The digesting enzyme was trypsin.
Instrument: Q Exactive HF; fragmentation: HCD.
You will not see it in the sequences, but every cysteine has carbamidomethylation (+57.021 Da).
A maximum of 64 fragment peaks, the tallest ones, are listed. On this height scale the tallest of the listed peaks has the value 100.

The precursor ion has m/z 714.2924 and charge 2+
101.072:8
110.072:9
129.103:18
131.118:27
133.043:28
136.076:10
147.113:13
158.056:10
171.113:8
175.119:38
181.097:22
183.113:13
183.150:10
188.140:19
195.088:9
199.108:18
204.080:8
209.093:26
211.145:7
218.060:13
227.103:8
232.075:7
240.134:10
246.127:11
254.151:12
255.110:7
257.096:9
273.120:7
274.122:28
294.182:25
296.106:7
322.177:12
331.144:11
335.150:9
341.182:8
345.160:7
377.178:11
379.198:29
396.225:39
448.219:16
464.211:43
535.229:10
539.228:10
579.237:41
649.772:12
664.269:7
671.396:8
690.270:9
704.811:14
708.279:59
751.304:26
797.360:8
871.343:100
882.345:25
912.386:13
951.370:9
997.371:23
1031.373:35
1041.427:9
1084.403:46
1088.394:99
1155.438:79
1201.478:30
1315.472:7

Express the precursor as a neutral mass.
Take the m/z, subtract 1.00728, multiply what remains by 2, and you get 1426.570 Da.

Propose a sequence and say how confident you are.
  EPLGCYEDSSDR, confident

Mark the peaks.
175.119: y1
377.178: y3
464.211: y4
579.237: y5
708.279: y6
871.343: y7
1031.373: y8
1088.394: y9
1201.478: y10
649.772: y11²⁺
227.103: b2
273.120: y2-NH3
690.270: y6-H2O
209.093: b2-H2O
322.177: b3-H2O
379.198: b4-H2O
539.228: b5-H2O
199.108: a2
171.113: internal LG
183.150: internal PL-CO
211.145: internal PL
218.060: internal GC
331.144: internal LGC
133.043: Imm-C(cam)
136.076: Imm-Y

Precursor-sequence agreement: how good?
Compared with the calculated m/z (714.2908), the error amounts to +2.2 ppm.

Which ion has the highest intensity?
m/z 871.343 is due to y7, that is, the last 7 residues (YEDSSDR), charge 1+.

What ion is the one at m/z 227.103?
m/z 227.103 is b2: the first 2 residues (EP), charge 1+.

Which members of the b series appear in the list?
b2.